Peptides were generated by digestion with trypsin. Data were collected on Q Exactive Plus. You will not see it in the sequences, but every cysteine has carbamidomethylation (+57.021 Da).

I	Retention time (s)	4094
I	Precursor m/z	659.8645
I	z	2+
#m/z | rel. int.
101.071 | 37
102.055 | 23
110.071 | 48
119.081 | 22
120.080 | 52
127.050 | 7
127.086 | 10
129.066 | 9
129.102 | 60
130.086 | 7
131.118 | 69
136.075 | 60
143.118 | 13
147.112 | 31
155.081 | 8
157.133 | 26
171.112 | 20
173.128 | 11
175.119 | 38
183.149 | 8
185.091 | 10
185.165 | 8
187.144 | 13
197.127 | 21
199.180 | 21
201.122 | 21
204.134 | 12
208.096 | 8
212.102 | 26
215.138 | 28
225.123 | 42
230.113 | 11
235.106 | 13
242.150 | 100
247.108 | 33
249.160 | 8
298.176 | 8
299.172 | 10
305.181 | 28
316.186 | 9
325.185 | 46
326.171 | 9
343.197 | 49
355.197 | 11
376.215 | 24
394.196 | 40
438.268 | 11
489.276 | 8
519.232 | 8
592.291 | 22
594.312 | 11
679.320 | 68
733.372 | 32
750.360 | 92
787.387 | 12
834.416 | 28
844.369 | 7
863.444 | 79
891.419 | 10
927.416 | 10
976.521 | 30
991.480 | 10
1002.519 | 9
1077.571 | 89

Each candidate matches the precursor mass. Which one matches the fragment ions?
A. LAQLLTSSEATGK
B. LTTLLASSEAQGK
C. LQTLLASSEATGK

Candidate C.

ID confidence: 0.99
Ion assignments: 242.150 is b2, 750.360 is y8, 1077.571 is y11, 863.444 is y9, 679.320 is y7, 129.102 is y1-H2O, 343.197 is b3, 325.185 is b3-H2O, 225.123 is b2-NH3, 101.071 is Imm-Q, 147.112 is y1, 976.521 is y10, 215.138 is int TL, 305.181 is y3, 212.102 is int QT-H2O, 376.215 is y4, 102.055 is Imm-E, 592.291 is y6, 197.127 is int TL-H2O, 187.144 is int TL-CO, 204.134 is y2, 230.113 is int QT, 438.268 is b4-H2O, 594.312 is y12-H2O²⁺, 326.171 is b3-NH3, 130.086 is y1-NH3